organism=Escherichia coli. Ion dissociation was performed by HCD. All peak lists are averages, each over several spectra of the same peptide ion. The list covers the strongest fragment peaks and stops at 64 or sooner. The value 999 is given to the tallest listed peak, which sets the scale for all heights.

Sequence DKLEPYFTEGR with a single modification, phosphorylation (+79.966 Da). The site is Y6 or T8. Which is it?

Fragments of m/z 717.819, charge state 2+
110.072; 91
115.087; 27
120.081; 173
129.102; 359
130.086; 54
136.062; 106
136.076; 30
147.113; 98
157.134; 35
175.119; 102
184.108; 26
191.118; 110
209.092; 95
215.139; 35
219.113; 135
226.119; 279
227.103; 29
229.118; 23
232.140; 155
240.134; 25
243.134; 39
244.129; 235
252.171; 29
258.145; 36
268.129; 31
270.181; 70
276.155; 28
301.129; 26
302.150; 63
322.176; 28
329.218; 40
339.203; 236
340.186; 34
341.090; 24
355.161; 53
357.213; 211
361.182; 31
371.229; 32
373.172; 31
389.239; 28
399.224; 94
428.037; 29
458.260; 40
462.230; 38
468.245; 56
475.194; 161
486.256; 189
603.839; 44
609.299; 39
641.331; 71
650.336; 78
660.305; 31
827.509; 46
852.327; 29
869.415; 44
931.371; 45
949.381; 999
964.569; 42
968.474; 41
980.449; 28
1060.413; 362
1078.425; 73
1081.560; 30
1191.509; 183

The modified site is Y6, giving DKLEPY(+79.97)FTEGR. It is Y6, and not T8, that fits y4 at 462.230 and y5 at 609.299.

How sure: almost certain
Fragment assignments:
175.12	y1 +R
232.14	y2 +G
361.18	y3 +E
462.23	y4 +T
609.30	y5 +F
852.33	y6 +Y(+79.97)
949.38	y7 +P
475.19	y7++
1078.43	y8 +E
1191.51	y9 +L
660.31	y10++ +K
244.13	b2 +DK
357.21	b3 +L
486.26	b4 +E
931.37	y7-H2O
1060.41	y8-H2O
226.12	b2-H2O
227.10	b2-NH3
339.20	b3-H2O
340.19	b3-NH3
468.25	b4-H2O
329.22	a3
458.26	a4
215.14	internal-LE-CO
243.13	internal-LE
341.09	internal-PY(+79.97)
371.23	internal-KLE
120.08	Imm-F
136.08	Imm-Y